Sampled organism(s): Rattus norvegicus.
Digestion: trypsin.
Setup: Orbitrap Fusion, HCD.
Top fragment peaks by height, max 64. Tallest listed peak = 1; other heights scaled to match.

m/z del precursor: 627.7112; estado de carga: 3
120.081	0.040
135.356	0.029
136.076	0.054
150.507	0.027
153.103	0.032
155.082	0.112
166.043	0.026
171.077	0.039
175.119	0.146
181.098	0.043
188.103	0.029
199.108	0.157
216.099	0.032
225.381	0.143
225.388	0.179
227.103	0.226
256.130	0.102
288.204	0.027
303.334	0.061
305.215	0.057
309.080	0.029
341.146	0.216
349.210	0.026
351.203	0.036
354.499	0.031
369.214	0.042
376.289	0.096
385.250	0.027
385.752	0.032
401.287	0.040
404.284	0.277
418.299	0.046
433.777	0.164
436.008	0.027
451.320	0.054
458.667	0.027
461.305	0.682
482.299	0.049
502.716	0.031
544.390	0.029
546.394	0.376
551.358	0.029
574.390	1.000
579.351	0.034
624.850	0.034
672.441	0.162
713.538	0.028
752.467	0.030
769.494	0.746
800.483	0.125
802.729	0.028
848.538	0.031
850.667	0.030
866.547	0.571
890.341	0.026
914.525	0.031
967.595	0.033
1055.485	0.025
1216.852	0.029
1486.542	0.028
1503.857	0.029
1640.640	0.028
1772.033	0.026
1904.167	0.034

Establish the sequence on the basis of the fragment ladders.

Precursor at m/z 627.7112 and 3+, hence neutral mass 1880.112 Da.

The y ions, taken from the C-terminus, build up from water plus a proton (19.018):
y1 175.119: +156.101 = R
y2 288.204: +113.085 = L/I
y3 401.287: +113.083 = L/I
y? 672.441: +271.154 = a stretch that the mass alone does not identify
y? 769.494: +97.053 = P
y? 866.547: +97.053 = P
y? 967.595: +101.048 = T
Gap between the last y ion and the whole peptide (MH+): 913.52 = a stretch that the mass alone does not identify

b ions read from the N-terminal end; the starting point is a proton (1.007):
b1 404.284: +403.277 = V with the terminal +304.21
b2 461.305: +57.021 = G
b3 574.390: +113.085 = L/I
b5 800.483: +226.093 = a gap consistent with E + P
b6 914.525: +114.042 = N

From these steps alone: [TMTpro]-VGL[gap 226.093]NTPP[gap 271.154]LLR. Mass does not tell L from I, so L stands for either.

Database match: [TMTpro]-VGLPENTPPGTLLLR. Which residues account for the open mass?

226.093: PE, 226.095 by calculation
271.154: GTL, 271.153 by calculation
The peptide's calculated mass is 1880.106 Da.

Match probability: 99%
Fragment assignments: y1 175.12; y2 288.20; y3 401.29; y6 672.44; y7 769.49; y7++ 385.25; y8 866.55; y8++ 433.78; y9 967.60; b1 404.28; b2 461.31; b3 574.39; b5 800.48; b6 914.53; y7-NH3 752.47; y8-H2O 848.54; a1 376.29; a3 546.39; internal-PG 155.08; internal-TP-H2O 181.10; internal-NT-CO 188.10; internal-TP 199.11; internal-NT 216.10; internal-PE 227.10; internal-PGT 256.13; internal-PEN 341.15; internal-PGTL 369.21; internal-PGTLL 482.30; internal-PPGTLL 579.35; intact tag 305.22